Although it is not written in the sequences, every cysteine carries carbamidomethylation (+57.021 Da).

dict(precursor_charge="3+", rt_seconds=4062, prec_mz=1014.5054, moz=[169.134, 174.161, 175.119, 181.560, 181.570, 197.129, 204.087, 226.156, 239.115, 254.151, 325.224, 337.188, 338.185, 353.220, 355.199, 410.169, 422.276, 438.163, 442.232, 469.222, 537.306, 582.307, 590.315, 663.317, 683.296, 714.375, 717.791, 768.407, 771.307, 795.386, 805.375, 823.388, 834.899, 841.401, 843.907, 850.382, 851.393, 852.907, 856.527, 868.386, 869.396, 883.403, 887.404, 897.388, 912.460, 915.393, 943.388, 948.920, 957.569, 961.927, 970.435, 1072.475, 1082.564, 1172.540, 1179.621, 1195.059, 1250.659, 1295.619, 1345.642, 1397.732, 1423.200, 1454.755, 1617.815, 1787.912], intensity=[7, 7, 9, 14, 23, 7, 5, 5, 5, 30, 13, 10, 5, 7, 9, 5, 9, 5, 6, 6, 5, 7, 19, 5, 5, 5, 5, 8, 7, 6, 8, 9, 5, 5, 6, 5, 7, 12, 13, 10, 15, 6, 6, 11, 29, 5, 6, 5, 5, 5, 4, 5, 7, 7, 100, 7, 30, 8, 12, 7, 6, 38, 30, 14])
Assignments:
- 175.12: y1 +R
- 338.19: y2 +Y
- 469.22: y3 +M
- 582.31: y4 +I
- 768.41: y6 +SV
- 912.46: y8 +GS
- 1082.56: y9 +K[Acetyl]
- 1179.62: y10 +P
- 590.32: y10^2+
- 1250.66: y11 +A
- 1397.73: y12 +F
- 1454.76: y13 +G
- 1617.82: y14 +Y
- 1787.91: y15 +K[Acetyl]
- 1423.20: y25^2+
- 197.13: b2 +VP
- 254.15: b3 +G
- 353.22: b4 +V
- 1172.54: b22-NH3^2+
- 169.13: a2
- 226.16: a3
- 325.22: a4
- 239.12: internal TH
- 355.20: internal PGVT
- 442.23: internal PGVTS
Suggested sequence: VPGVTSISCDTHK[Acetyl]YGFAPK[Acetyl]GSSVIMYR
Match probability: 90%
Modified residues: acetylation on K13 and acetylation on K19
Formula: C135H209N35O41S2
Calculated mass: 3040.4787 Da
Cleavages seen: 16 of 26
From protein: Sphingosine-1-phosphate lyase (DPL1, Q05567)
Species: Saccharomyces cerevisiae
Precursor neutral mass: 3040.494 Da
Residues whose order the peaks leave open: V1-P2, T5-H12, G20-S21, S22-V23

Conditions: Biological source: Saccharomyces cerevisiae. Sample conditions: material: cells; medium: medium lacking leucine and uracil. Protease used: trypsin. Instrument: Orbitrap Eclipse; fragmentation: HCD.